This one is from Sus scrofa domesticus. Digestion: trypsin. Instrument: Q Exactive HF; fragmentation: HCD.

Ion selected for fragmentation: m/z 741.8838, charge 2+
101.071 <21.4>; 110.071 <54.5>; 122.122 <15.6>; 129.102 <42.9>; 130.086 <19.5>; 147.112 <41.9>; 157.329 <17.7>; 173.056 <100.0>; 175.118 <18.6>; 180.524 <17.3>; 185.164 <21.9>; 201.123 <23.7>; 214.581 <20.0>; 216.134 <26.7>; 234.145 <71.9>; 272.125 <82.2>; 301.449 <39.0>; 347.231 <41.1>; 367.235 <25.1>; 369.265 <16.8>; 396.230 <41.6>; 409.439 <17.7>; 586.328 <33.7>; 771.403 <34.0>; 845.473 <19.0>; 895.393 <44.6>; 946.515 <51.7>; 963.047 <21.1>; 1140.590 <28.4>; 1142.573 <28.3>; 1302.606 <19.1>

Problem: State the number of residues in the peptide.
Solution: Number of residues: 13.

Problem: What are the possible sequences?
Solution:
1. (+43.01)-EVAGHTEQLQISK, highly likely

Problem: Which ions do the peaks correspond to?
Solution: 173.056 (b1+), 272.125 (b2+), 234.145 (y2+), 110.071 (immonium H), 946.515 (y8+), 895.393 (b8+), 129.102 (y1-H2O+), 147.112 (y1+), 347.231 (y3+), 1140.590 (y10+), 216.134 (y2-H2O+), 201.123 (IS internal), 101.071 (immonium Q), 130.086 (y1-NH3+), 845.473 (y7+)

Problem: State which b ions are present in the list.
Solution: b1, b2 and b8.

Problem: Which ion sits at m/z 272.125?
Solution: m/z 272.125, ion b2+, the first 2 residues (EV), charge 1+.

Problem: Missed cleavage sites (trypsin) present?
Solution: Missed cleavages: none.